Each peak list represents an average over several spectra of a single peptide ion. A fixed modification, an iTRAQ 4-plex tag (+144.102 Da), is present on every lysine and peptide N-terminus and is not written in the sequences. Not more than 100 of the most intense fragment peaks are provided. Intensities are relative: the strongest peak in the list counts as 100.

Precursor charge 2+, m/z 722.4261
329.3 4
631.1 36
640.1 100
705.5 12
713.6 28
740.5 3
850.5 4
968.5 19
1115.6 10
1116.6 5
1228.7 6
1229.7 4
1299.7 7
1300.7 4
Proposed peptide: ALFTQVTTKF (99%)
Calculated mass: 1442.8377 Da; Intensity explained: 94%; From protein: Uncharacterized protein At2g37660, chloroplastic (At2g37660, O80934); Organism: Arabidopsis thaliana; Stretches of unproven order: T4-Q5, V6-K9
Peaks accounted for:
329.3	b2
631.1	b9-H2O^2
640.1	b9^2
705.5	b5
713.6	precursor-H2O^2
850.5	y6-NH3
968.5	y7
1115.6	y8
1116.6	y8+i
1228.7	y9
1229.7	y9+i

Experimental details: The biological material was derived from Arabidopsis thaliana. Fragmentation by CID. Low-resolution MS/MS; allow 0.5 m/z on fragment masses.